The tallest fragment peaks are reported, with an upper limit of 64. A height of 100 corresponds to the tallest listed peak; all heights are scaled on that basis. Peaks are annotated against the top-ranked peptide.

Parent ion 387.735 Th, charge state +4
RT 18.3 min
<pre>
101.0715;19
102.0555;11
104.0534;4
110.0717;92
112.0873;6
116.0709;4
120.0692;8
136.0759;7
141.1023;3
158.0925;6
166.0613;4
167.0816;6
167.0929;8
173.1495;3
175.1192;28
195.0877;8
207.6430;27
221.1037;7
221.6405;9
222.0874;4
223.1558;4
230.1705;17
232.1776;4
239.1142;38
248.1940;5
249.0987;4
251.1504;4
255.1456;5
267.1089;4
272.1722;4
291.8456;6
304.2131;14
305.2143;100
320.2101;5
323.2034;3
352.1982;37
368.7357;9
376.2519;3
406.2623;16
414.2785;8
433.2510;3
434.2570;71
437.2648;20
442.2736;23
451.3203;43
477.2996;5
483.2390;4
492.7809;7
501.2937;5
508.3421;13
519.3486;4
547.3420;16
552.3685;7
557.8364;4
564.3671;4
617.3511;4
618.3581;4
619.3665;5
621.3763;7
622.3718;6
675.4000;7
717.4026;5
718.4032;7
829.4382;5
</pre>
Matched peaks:
y1+ +R: 175.12
y2++ +K[TMTpro]: 304.21
y3++ +E: 368.74
y4++ +H: 437.26
y4+++: 291.85
y5++ +Q: 501.29
y5++++: 251.15
y6++ +L: 557.84
b1+ +[TMTpro]-E: 434.26
b2+ +L: 547.34
b3+ +Q: 675.40
y1-NH3+: 158.09
y5-NH3++: 492.78
a1+: 406.26
a2+: 519.35
imm Q: 101.07
imm E: 102.06
imm H: 110.07
imm R-NH3: 112.09
tag ion: 305.21
Possible peptides:
* [TMTpro]-ELQHEK[TMTpro]R [high]
Backbone bonds with an ion: 6 of 6 | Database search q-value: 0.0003 | Observed mass: 1546.911 Da | Stretches of unproven order: none

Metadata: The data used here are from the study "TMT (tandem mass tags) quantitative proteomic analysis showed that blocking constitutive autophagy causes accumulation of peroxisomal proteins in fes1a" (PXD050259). The specimen is from Arabidopsis thaliana. The digestion used trypsin. Mass spectrometer: Q Exactive HF. Fragmentation method: HCD.